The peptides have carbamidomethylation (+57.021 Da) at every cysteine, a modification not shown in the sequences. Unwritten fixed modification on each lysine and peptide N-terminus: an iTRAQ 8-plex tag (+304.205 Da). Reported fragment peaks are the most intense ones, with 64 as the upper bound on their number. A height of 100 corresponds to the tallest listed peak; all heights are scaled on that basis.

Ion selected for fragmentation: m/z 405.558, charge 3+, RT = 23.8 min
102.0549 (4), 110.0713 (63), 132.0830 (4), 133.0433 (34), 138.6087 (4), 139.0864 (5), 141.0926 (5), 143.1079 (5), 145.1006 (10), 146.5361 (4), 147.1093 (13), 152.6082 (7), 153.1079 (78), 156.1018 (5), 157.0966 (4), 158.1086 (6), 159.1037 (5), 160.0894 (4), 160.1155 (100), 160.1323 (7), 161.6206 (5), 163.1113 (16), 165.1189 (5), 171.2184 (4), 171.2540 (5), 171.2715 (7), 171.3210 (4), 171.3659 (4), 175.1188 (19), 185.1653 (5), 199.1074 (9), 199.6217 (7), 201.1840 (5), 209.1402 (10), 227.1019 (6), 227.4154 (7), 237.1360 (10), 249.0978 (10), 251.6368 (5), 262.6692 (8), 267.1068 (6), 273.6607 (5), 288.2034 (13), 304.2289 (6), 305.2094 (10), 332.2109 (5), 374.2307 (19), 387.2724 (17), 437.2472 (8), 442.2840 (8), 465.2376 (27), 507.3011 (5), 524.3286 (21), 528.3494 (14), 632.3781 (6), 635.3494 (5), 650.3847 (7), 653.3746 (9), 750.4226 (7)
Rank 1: CPEHVLR
Confidence in the match: very strong, 99%
PTMs: only the fixed ones
Bond coverage: 6 of 6
Order taken from the database: none
Fragment assignments: imm. E = 102.05, imm. H = 110.07, imm. C(cam) = 133.04, y1 = 175.12, y4(2+) = 262.67, y2 = 288.20, y3 = 387.27, a1 = 437.25, b1 = 465.24, y4-NH3 = 507.30, y4 = 524.33, y5 = 653.37, y6 = 750.42

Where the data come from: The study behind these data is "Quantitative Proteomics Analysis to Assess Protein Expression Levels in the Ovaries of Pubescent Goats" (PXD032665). Origin (species): Capra hircus. Experimental condition: strain: Anhui white goat; material: ovary; itraq mix: prepubertal and pubertal ovaries. Enzyme used for proteolysis: trypsin. MS/MS acquired on Q Exactive HF.